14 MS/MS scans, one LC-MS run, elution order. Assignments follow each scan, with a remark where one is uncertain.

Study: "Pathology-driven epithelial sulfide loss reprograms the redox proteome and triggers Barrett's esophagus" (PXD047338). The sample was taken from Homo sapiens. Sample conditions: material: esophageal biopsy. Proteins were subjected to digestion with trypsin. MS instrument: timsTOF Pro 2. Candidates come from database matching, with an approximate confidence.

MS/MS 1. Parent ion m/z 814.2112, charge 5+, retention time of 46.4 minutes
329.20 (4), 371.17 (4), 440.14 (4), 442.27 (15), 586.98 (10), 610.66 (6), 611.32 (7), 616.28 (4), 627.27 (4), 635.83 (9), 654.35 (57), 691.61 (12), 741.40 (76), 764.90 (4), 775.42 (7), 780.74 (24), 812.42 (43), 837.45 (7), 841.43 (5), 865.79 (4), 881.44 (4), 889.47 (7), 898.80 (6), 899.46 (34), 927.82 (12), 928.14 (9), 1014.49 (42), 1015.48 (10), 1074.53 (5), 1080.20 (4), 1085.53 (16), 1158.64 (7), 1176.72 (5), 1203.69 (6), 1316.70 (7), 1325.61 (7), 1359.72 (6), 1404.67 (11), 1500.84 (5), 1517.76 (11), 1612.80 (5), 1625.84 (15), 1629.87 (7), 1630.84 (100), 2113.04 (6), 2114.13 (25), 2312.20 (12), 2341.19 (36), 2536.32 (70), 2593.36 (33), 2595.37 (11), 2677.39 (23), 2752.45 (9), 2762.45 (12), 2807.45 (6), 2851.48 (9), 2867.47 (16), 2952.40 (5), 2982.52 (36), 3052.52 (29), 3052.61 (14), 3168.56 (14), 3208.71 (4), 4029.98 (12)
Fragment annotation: y3+ +GPR at 329.20, y4+ +L at 442.27, y6+ +PD at 654.35, y7+ +S at 741.40, y8+ +A at 812.42, y9+ +S at 899.46, y10+ +D at 1014.49, y11+ +A at 1085.53, b12+ at 1203.69, b15+ +PEA at 1500.84, b16+ +E at 1629.87, b17+++ +E at 586.98, b18+++ +A at 610.66, b20+ +QR at 2114.13, b22+++ +PE at 780.74, b24+ +PV at 2536.32, b25+ +G at 2593.36, b26+++ +T at 898.80, b27+++ +S at 927.82, b29+ +SN at 2982.52, b31+ +AD at 3168.56, y9-H2O+ at 881.44, b26-NH3+ at 2677.39, b28-NH3+ at 2851.48, int. PEAEEA at 627.27
Top hit: GAGR[+14.0157]GRPQAKPIPEAEEAQRPEPVGTSSNADSASPDLGPR (confidence 0.10); else GAGRGR[+14.0157]PQAKPIPEAEEAQRPEPVGTSSNADSASPDLGPR (confidence 0.10); else GAGRGRPQAK[+14.0157]PIPEAEEAQRPEPVGTSSNADSASPDLGPR (confidence 0.05)

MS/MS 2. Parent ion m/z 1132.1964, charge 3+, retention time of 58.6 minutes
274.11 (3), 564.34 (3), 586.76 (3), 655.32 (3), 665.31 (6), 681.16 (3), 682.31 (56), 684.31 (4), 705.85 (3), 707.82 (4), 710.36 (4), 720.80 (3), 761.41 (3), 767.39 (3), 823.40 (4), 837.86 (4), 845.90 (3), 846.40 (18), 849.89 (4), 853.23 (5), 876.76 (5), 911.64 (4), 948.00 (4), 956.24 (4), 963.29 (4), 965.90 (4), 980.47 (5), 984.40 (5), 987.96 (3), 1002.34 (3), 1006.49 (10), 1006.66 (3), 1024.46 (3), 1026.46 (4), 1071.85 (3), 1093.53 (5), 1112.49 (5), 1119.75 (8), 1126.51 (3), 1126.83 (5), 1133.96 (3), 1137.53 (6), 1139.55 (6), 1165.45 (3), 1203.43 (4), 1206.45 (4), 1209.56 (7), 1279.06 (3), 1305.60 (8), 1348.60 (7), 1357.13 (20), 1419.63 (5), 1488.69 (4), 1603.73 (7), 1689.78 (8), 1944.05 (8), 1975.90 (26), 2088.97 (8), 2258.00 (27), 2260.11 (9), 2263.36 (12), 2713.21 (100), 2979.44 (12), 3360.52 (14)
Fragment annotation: y9+ at 1006.49, y10+ +S at 1093.53, y15+ at 1689.78, y18++ +PST at 987.96, y25+ at 2713.21, b8+ at 682.31, b14+ at 1305.60, y25-NH3++ at 1348.60, precursor-NH3+++ at 1126.51
Top hit: GGQGDPAVPTQQ[+0.9840]PADPSTPEQQNSPSGSEQFVR (confidence 0.20); else GGQGDPAVPTQ[+0.9840]QPADPSTPEQQNSPSGSEQFVR (confidence 0.15)

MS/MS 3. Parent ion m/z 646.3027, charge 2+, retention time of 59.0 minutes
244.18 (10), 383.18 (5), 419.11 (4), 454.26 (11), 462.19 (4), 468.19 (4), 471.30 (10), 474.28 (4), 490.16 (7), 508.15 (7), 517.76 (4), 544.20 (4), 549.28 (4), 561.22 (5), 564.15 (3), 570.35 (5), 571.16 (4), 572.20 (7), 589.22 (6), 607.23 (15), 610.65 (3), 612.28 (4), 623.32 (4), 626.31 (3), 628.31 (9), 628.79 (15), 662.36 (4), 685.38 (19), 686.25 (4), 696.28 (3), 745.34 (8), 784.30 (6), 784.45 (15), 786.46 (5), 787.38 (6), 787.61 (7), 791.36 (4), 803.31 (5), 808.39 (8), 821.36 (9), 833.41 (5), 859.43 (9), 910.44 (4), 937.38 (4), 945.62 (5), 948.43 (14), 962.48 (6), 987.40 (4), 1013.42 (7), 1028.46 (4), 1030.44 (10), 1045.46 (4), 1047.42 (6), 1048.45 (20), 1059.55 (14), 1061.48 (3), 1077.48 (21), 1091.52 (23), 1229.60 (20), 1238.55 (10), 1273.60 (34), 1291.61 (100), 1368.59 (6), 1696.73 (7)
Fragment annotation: y4+ at 471.30, y5+ +V at 570.35, y6+ +D at 685.38, y7+ +V at 784.45, y9++ +PE[+23.9581] at 517.76, y10+ +G at 1091.52, b5+ at 508.15, b6+ +V at 607.23, b10+ at 1048.45, y4-NH3+ at 454.26, b6-H2O+ at 589.22, b8-H2O+ at 803.31, b10-H2O+ at 1030.44, precursor+ at 1291.61
Top hit: AEGPEVDVNLPK with an aluminium ion in place of three protons (+23.958 Da) (unlocalised) (confidence 0.90)
Protein match: Neuroblast differentiation-associated protein AHNAK (AHNAK, Q09666)

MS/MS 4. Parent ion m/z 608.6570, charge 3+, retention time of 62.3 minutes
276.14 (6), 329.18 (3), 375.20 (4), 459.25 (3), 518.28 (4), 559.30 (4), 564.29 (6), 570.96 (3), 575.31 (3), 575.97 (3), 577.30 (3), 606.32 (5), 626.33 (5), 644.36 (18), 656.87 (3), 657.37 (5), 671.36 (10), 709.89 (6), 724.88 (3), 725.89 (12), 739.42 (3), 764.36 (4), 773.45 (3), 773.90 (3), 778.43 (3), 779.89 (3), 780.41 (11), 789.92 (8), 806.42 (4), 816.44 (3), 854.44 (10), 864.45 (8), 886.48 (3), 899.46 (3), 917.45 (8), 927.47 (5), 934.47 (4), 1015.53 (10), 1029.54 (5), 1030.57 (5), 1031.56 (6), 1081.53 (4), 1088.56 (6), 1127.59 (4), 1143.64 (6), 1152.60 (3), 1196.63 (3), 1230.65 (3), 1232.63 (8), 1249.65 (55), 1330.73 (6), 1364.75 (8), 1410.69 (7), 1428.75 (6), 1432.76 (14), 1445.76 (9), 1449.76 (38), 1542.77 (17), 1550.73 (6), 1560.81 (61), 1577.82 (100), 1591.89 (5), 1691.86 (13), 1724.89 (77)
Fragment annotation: y6+ at 644.36, y9+ +ENK at 1015.53, y10+ +H at 1152.60, y11+ +P at 1249.65, y13+ +SL at 1449.76, y14+ +Q at 1577.82, y15+ +F at 1724.89, y14-NH3+ at 1560.81, y14-H2O++ at 780.41, y15-NH3++ at 854.44, int. FQ at 276.14, int. QSL at 329.18
Top hit: VFQSLPHENKPLTLSN (confidence 0.60)

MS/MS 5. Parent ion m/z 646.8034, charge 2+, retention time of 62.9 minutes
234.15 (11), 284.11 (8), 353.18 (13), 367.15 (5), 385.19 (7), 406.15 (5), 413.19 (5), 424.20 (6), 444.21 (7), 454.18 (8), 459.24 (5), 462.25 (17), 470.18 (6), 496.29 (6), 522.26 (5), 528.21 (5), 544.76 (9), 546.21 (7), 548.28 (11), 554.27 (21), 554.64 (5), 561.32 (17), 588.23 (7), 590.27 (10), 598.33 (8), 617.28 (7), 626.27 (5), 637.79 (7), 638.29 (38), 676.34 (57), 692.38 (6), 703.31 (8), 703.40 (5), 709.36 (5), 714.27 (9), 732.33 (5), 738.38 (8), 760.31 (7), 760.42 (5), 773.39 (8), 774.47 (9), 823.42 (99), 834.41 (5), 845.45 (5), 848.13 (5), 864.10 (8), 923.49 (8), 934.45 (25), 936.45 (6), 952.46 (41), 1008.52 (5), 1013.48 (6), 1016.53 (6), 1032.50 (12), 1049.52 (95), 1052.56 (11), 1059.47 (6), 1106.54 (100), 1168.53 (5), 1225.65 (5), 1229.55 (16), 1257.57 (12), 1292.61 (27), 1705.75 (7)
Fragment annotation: y2+ +SK at 234.15, y4+ +N[+0.9840]L at 462.25, y5+ +V at 561.32, y6+ +D at 676.34, y7+ +F at 823.42, y8+ +E at 952.46, y9+ +P at 1049.52, y10+ +G at 1106.54, b5+ at 470.18, b10+ at 1059.47, y8-H2O+ at 934.45, y9-NH3+ at 1032.50, y10-H2O++ at 544.76, b7-H2O+ at 714.27, precursor-H2O++ at 637.79, precursor-NH3++ at 638.29
Top hit: GEGPEFDVN[+0.9840]LSK (confidence 0.95)
Matched intensity: 60%; Bonds covered: 8 of 11; Protein match: Neuroblast differentiation-associated protein AHNAK (AHNAK, Q09666); Order not shown by the fragments: G1-E2, N9-L10, S11-K12

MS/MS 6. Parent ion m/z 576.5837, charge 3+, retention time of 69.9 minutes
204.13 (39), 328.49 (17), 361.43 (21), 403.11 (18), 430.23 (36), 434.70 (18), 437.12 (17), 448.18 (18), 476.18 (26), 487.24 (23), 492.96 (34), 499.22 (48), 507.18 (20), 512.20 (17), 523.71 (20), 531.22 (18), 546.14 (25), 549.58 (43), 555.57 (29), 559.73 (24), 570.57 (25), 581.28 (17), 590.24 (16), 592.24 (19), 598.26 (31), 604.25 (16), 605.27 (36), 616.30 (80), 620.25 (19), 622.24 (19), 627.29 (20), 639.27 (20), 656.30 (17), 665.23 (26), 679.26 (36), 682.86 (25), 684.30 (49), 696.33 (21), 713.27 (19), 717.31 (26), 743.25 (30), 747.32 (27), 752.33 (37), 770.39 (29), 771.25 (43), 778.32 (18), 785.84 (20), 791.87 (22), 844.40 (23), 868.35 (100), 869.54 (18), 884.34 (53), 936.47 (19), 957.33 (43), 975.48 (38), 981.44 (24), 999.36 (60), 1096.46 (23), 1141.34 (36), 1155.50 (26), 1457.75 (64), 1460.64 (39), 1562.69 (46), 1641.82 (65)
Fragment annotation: y2+ +GK at 204.13, y4+ +PE at 430.23, y5+ +G at 487.24, y6+ +E at 616.30, y8+ +DI at 844.40, y10+ +D[+23.9581]I at 1096.46, b4+ at 476.18, b7+ +VGD[+23.9581] at 771.25, b8+ +I at 884.34, b9+ +D at 999.36, y15-H2O+ at 1562.69, a4+ at 448.18, a7+ at 743.25, precursor-H2O+++ at 570.57
Top hit: M[+15.9949]DVNVGDIDIEGPEGK with an aluminium ion in place of three protons (+23.958 Da) (unlocalised) (confidence 0.90)
Protein match: Neuroblast differentiation-associated protein AHNAK (AHNAK, Q09666)

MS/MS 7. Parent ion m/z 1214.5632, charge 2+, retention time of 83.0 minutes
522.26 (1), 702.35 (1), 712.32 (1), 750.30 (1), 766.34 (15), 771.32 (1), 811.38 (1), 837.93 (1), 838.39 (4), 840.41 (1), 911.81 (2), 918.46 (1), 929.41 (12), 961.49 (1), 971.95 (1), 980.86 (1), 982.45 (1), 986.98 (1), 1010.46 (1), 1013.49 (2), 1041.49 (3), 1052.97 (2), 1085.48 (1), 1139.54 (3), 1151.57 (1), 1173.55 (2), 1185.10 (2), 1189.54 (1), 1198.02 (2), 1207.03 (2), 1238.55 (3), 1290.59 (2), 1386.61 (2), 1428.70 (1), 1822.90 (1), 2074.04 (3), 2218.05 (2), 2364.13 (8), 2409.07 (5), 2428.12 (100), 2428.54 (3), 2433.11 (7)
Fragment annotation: y6+ at 766.34, y7+ +Y at 929.41, y9+ +FI at 1189.54, y10+ +T at 1290.59, b9+ at 838.39, b11+ +TA at 1010.46, precursor+ at 2428.12
Top hit: FISGSM[+15.9949]AGATAQTFIYPM[+31.9898]EVMK (confidence 0.15); else FISGSM[+15.9949]AGATAQTFIYPMEVM[+31.9898]K (confidence 0.15)

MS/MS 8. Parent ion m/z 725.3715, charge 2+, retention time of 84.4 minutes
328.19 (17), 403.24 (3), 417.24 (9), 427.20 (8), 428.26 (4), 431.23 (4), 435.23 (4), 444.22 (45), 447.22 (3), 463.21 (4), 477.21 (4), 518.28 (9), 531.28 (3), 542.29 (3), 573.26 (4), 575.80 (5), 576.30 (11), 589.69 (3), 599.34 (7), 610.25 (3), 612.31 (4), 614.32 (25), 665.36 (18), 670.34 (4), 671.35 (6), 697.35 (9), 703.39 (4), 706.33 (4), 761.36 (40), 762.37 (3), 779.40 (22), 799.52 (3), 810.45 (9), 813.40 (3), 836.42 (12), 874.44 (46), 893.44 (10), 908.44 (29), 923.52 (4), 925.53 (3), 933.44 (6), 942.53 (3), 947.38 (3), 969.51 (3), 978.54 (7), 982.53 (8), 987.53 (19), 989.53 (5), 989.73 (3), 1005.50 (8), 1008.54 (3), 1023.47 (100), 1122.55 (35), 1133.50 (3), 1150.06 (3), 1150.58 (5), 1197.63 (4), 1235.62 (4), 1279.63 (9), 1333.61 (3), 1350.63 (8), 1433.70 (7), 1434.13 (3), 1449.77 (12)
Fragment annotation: no ion series assigned
Top hit: none found

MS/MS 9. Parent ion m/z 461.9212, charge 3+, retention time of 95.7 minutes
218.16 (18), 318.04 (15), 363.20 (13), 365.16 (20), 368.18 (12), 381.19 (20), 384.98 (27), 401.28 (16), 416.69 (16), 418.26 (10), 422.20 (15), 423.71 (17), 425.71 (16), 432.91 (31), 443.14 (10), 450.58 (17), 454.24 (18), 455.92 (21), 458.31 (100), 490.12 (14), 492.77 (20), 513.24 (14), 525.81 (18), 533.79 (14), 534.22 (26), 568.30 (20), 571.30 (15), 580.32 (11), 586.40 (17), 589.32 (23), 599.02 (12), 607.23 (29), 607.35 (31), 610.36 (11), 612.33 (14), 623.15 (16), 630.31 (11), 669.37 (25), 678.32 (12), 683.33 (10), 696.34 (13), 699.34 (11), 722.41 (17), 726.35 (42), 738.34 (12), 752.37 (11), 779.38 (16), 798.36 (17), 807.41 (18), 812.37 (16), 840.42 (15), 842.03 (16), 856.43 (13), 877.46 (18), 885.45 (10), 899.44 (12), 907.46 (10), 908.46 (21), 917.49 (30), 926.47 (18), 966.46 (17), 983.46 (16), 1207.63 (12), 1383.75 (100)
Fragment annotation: y3+ +ILR at 401.28, y4+ +G at 458.31, y5+ +K at 586.40, y6++ +D[+23.9581] at 363.20, y7+ +D at 840.42, y9++ +II at 533.79, b7+ at 798.36, b8+ +K at 926.47, b8-H2O+ at 908.46, b9-NH3+ at 966.46, precursor-H2O+++ at 455.92, precursor+ at 1383.75
Top hit: GLFIIDDKGILR with an aluminium ion in place of three protons (+23.958 Da); the site is not settled (confidence 0.90)

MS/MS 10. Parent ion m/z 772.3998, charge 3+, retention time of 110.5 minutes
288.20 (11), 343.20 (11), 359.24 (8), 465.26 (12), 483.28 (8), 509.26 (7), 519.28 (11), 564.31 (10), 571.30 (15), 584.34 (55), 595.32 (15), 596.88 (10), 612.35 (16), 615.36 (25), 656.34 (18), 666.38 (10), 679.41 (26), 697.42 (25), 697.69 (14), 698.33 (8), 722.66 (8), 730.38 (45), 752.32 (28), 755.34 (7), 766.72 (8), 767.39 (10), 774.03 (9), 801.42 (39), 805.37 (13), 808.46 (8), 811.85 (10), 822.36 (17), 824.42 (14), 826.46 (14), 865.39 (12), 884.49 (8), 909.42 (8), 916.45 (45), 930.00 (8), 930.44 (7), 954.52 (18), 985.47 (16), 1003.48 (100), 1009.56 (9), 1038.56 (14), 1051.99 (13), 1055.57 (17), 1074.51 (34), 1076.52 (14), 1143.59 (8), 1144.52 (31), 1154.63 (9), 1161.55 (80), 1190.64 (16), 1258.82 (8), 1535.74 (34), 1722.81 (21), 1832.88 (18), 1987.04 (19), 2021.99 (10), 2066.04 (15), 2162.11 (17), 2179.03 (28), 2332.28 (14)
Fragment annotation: y2+ +LR at 288.20, y3+ +A at 359.24, y5+ +QQ at 615.36, y6+ +D at 730.38, y7+ +A at 801.42, y8+ +D at 916.45, y9+ +S at 1003.48, y10+ +A at 1074.51, y11+ +S at 1161.55, b3+ +TIQ at 343.20, b5+ +QL at 584.34, b6+ +L at 697.42, b7+ +E at 826.46, b8+ +Q at 954.52, b9+ +T at 1055.57, b10+ +V at 1154.63, y9-H2O+ at 985.47, y11-NH3+ at 1144.52, b6-H2O+ at 679.41, b7-H2O+ at 808.46, b9-NH3+ at 1038.56, precursor-NH3+++ at 766.72
Top hit: TIQQLLEQTVSASDADQQALR (confidence 0.99)
Matched intensity: 53%; Bonds covered: 15 of 20; Protein match: Inter-alpha-trypsin inhibitor heavy chain H4 (ITIH4, Q14624); Order not shown by the fragments: T1-Q3, Q4-L5, L20-R21

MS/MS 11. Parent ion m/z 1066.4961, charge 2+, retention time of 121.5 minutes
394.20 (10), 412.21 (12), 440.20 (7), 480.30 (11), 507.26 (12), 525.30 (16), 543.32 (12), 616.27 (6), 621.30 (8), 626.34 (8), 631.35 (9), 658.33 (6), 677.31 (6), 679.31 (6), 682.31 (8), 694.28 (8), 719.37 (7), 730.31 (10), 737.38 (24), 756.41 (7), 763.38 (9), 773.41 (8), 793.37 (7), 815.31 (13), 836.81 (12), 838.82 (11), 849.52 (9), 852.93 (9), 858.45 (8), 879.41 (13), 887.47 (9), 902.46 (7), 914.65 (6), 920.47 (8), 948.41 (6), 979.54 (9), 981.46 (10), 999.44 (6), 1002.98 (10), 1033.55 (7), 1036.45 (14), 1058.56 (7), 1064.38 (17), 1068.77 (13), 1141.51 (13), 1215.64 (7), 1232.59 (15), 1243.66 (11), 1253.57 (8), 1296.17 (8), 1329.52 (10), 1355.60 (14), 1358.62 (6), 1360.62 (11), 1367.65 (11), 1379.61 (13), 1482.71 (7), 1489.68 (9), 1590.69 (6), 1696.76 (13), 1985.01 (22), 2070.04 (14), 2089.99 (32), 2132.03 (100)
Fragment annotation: y5+ at 507.26, y7+ +GN[+0.9840] at 679.31, y11+ at 1141.51, b6+ at 543.32, b8+ +TE at 773.41, b9+ +F at 920.47, b12+ +ADM[+15.9949] at 1253.57, b17+ at 1696.76, b5-H2O+ at 412.21, b6-H2O+ at 525.30, b9-H2O+ at 902.46
Top hit: AGTLSITEFADM[+15.9949]LSGN[+0.9840]AGGFR (confidence 0.35); else AGTLSITEFADM[+15.9949]LSGNAGGFR as its M+1 isotope (confidence 0.25); else AGTLSITEFADM[+15.9949]LSGNAGGFR[+0.9840] (confidence 0.15)

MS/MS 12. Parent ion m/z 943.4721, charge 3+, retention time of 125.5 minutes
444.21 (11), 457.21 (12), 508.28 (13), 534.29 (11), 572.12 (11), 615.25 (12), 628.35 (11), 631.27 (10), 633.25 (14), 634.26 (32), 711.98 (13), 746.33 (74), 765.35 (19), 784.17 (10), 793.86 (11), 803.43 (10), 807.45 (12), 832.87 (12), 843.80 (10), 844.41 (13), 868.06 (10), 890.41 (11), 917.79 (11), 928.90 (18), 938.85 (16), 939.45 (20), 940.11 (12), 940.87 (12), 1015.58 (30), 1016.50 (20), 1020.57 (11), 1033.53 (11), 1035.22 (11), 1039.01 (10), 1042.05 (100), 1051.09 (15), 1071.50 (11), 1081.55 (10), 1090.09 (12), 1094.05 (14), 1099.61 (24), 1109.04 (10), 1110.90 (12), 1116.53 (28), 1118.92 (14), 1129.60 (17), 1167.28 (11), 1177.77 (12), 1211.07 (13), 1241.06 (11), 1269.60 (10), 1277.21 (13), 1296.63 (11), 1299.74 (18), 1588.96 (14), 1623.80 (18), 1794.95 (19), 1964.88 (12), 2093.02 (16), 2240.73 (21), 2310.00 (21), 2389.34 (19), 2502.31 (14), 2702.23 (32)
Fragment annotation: y9+ at 1015.58, y10+ +N at 1129.60, y12+ +GL at 1299.74, y20++ at 1042.05, b6+ at 633.25, b7+ +I at 746.33, y20-NH3++ at 1033.53, y21-NH3++ at 1090.09, b6-H2O+ at 615.25, b21-H2O+ at 2093.02
Top hit: ADAM[+15.9949]EVIPSTLAENAGLNPISTVTELR (confidence 0.60)

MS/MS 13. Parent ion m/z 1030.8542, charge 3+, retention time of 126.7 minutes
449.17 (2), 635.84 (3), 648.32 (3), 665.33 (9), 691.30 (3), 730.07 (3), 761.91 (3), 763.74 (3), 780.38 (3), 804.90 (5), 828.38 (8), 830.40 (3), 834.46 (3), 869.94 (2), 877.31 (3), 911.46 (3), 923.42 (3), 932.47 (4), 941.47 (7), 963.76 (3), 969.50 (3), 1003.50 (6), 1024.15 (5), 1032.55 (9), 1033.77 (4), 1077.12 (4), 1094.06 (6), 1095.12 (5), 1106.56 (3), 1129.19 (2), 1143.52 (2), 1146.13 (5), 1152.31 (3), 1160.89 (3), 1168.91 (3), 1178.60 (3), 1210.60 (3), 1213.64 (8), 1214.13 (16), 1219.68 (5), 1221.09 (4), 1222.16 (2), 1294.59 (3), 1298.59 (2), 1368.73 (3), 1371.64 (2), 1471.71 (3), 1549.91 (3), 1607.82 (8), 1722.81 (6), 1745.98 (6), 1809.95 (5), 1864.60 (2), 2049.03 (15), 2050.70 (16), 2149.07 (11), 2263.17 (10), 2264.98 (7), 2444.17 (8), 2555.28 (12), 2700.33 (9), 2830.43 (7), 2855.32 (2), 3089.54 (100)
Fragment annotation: y14+ at 1607.82, y21+ at 2263.17, y22++ +Y at 1213.64, y25+ +EFQ at 2830.43, b5+ at 665.33, b6+ +Y at 828.38, b7+ +L at 941.47, b12+ at 1368.73, y22++ M+1 at 1214.13
Top hit: FLEFQYLTGGLVDPEVHGRISTE[+14.0157]EAIR (confidence 0.10); else FLEFQYLTGGLVDPEVHGRISTEE[+14.0157]AIR (confidence 0.10); else FLEFQYLTGGLVDPE[+14.0157]VHGRISTEEAIR (confidence 0.10); else FLEFQYLTGGLVDPEVHGR[+14.0157]ISTEEAIR (confidence 0.10)

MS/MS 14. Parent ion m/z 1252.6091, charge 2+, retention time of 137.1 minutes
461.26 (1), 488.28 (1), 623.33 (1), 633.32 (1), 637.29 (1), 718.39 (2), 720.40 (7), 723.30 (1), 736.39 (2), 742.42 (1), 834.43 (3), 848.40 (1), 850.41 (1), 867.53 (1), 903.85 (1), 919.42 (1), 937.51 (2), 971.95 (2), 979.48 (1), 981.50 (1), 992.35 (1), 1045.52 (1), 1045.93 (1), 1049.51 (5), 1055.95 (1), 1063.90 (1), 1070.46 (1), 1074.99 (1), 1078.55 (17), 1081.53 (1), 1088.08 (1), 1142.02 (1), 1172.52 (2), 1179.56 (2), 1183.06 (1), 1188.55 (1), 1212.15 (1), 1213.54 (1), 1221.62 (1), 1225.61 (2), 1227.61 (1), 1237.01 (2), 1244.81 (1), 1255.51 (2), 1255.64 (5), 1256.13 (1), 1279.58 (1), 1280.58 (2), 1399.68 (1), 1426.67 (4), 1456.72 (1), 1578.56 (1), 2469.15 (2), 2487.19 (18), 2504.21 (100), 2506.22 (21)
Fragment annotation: y5+ at 623.33, y6+ +P at 720.40, y7+ +N at 834.43, y8+ +F at 981.50, y9+ +P at 1078.55, y10+ +F at 1225.61, b7+ at 850.41, b9+ +QA at 1049.51, b11+ +ET at 1279.58, b12+ +F at 1426.67, precursor+ at 2504.21, b11+ M+1 at 1280.58
Top hit: IQVM[+15.9949]TFNQAETFPFNPFDLTK (confidence 0.90)
Matched intensity: 59%; Bonds covered: 8 of 20; Protein match: Catalase (CAT, P04040); Order not shown by the fragments: I1-N7, Q8-A9, E10-T11, F17-K21